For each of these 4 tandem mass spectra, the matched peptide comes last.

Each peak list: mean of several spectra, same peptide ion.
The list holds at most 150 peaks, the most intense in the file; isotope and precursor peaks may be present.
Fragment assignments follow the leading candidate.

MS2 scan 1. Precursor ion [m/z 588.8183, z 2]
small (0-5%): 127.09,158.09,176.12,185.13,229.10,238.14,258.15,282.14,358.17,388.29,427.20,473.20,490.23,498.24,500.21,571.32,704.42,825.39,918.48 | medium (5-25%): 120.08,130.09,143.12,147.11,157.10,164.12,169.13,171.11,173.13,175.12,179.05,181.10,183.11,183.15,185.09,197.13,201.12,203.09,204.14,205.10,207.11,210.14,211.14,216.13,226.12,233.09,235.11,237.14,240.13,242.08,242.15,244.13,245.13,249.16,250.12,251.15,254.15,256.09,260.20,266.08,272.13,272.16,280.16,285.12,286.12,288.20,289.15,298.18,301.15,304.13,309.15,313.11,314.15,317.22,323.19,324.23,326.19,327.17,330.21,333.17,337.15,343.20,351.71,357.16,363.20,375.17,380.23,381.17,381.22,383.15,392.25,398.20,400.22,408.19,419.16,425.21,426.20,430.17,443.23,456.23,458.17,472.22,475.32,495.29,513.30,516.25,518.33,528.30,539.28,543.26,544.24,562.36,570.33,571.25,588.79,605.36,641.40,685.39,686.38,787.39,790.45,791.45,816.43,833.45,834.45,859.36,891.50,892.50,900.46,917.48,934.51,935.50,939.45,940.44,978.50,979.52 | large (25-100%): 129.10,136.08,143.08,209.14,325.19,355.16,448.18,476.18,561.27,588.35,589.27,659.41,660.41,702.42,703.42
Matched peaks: 129.10 is y1-H2O, 130.09 is y1-NH3, 143.08 is b2, 147.11 is y1, 242.15 is b3, 260.20 is y2, 325.19 is b4-H2O, 326.19 is b4-H2O+i, 330.21 is y6²⁺, 343.20 is b4, 388.29 is y3, 475.32 is y4, 500.21 is b5-H2O, 562.36 is y5, 641.40 is y6-H2O, 659.41 is y6, 660.41 is y6+i, 816.43 is y7-H2O, 917.48 is y8-H2O, 918.48 is y8-H2O+i
ID: AAVTM[Carboxy]PSSKLK
Conf.: 99%
Other candidates: none
Bonds covered: 9 of 10

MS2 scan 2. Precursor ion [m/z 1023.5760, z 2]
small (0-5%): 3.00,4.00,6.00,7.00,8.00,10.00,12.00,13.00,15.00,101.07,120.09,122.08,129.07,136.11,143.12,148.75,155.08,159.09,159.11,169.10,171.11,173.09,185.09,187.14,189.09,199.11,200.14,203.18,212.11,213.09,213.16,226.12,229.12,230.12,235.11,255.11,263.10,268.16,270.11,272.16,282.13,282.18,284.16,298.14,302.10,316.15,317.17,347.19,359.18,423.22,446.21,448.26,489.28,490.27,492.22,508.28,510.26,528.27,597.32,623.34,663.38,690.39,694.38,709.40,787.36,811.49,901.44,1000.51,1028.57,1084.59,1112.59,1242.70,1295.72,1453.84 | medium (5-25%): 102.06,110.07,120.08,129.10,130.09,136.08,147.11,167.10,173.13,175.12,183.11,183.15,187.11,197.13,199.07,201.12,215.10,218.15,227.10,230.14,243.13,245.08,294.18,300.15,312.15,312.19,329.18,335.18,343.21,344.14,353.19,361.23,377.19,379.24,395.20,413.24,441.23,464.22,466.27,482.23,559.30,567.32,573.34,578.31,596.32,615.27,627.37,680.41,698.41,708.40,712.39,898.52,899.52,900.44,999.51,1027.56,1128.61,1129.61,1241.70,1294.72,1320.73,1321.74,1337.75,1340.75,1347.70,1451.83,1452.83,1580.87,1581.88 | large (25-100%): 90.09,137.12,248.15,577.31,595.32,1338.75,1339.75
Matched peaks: 102.06 is E immonium, 173.13 is a2, 183.11 is b2-H2O, 201.12 is b2, 272.16 is int(SLA), 294.18 is int(PLT-H2O), 300.15 is y2, 312.15 is b3-H2O, 312.19 is int(PLT), 335.18 is int(SEK[Label:13C(6)15N(2)]-H2O), 353.19 is int(SEK[Label:13C(6)15N(2)]), 361.23 is int(K[Label:13C(6)15N(2)]EL-H2O), 377.19 is int(EK[Label:13C(6)15N(2)]E-H2O), 379.24 is int(K[Label:13C(6)15N(2)]EL), 395.20 is int(EK[Label:13C(6)15N(2)]E), 413.24 is y3, 441.23 is int(PLTE), 448.26 is b4-H2O, 466.27 is b4, 482.23 is int(SEK[Label:13C(6)15N(2)]E), 508.28 is int(EK[Label:13C(6)15N(2)]EL), 528.27 is int(PLTES), 567.32 is a5, 577.31 is b5-H2O, 578.31 is b5-H2O+i, 595.32 is b5, 596.32 is b5+i, 597.32 is b5+2i, 627.37 is y5, 680.41 is a6, 690.39 is b6-H2O, 698.41 is y6, 708.40 is b6, 709.40 is b6+i, 811.49 is y7, 898.52 is y8, 899.52 is y8+i, 1027.56 is y9, 1028.57 is y9+i, 1128.61 is y10, 1129.61 is y10+i, 1241.70 is y11, 1242.70 is y11+i, 1320.73 is y12-H2O, 1321.74 is y12-H2O+i, 1338.75 is y12, 1339.75 is y12+i, 1340.75 is y12+2i, 1451.83 is y13, 1452.83 is y13+i, 1453.84 is y13+2i, 1580.87 is y14, 1581.88 is y14+i
ID: LSEK[Label:13C(6)15N(2)]ELPLTESLALTIDR[Label:13C(6)15N(4)]
Conf.: 99%
Other candidates: none
Bonds covered: 13 of 17

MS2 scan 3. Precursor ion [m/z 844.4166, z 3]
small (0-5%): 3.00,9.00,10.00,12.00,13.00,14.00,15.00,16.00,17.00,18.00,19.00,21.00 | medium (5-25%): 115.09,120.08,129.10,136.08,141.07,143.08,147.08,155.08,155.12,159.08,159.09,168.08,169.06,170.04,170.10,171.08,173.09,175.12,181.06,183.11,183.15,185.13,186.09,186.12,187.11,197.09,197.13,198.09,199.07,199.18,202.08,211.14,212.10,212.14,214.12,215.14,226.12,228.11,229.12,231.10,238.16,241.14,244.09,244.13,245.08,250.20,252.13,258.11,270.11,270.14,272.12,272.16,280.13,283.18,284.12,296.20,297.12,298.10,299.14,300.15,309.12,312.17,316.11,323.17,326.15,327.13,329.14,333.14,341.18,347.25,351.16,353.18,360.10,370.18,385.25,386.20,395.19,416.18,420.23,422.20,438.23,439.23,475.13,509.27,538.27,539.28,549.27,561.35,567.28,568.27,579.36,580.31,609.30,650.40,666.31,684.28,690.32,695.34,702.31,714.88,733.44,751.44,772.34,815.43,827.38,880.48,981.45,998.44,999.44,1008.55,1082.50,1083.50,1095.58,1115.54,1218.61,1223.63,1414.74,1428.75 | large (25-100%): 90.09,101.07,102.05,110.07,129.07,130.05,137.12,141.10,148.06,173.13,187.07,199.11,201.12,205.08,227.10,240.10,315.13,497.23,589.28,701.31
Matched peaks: 101.07 is Q immonium, 102.05 is E immonium, 130.05 is y1-H2O, 148.06 is y1, 173.13 is a2, 183.11 is b2-H2O, 187.07 is y2-H2O, 201.12 is b2, 205.08 is y2, 214.12 is int(AAA), 272.12 is int(AAE), 296.20 is b3-H2O, 315.13 is y3-H2O, 316.11 is y3-NH3, 329.14 is int(AEQ), 333.14 is y3, 395.19 is int(PEAP), 497.23 is int(PAAEQ), 539.28 is b10-H2O²⁺, 561.35 is b5-H2O, 579.36 is b5, 650.40 is b6, 684.28 is y7-NH3, 701.31 is y7, 702.31 is y7+i, 733.44 is b7-H2O, 751.44 is b7, 772.34 is y8, 880.48 is b8, 998.44 is y10, 999.44 is y10+i, 1008.55 is b9, 1095.58 is b10, 1223.63 is b11
ID: LSIK[Label:13C(6)15N(2)]EATEQSQPAAAPEAPAAEQGE
Conf.: 90%
Other candidates: none
Bonds covered: 14 of 24

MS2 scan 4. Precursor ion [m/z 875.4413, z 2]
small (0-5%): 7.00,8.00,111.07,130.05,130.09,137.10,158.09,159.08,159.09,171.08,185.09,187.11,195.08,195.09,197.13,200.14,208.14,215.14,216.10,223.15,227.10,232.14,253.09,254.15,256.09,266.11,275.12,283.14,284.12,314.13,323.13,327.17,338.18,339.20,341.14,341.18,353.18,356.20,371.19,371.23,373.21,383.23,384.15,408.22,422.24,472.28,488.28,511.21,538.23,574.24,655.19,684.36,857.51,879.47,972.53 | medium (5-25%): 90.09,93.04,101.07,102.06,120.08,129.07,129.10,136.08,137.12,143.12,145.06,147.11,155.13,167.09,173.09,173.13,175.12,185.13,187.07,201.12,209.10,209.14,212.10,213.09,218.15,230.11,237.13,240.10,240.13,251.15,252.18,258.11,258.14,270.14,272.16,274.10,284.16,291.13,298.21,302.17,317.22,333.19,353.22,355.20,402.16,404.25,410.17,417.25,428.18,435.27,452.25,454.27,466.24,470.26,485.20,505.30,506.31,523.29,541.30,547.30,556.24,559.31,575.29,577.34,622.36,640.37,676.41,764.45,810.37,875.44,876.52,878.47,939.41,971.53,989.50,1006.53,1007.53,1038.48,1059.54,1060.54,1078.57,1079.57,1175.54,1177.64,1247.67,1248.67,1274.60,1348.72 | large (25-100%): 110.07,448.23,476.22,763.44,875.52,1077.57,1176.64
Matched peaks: 101.07 is Q immonium, 102.06 is E immonium, 110.07 is H immonium, 111.07 is H immonium+i, 145.06 is b2, 185.13 is y1, 240.13 is int(SVA-H2O), 254.15 is int(TAV-H2O), 256.09 is b3-H2O, 258.14 is int(SVA), 272.16 is int(TAV), 274.10 is b3, 298.21 is y2, 384.15 is b4-H2O, 402.16 is b4, 435.27 is y3, 485.20 is b5-H2O, 556.24 is b6-H2O, 574.24 is b6, 577.34 is y5, 676.41 is y6, 763.44 is y7, 764.45 is y7+i, 875.44 is p²⁺, 878.47 is y8, 879.47 is y8+i, 989.50 is y9-NH3, 1006.53 is y9, 1007.53 is y9+i, 1060.54 is y10-NH3, 1077.57 is y10, 1078.57 is y10+i, 1079.57 is y10+2i, 1176.64 is y11, 1177.64 is y11+i, 1247.67 is y12, 1248.67 is y12+i, 1348.72 is y13
ID: SGEQTAVAQDSVAAHLR[Label:13C(6)15N(4)]
Conf.: 99%
Other candidates: none
Bonds covered: 14 of 16

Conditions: The biological source of the sample is Escherichia coli. Tandem mass spectra were obtained by HCD.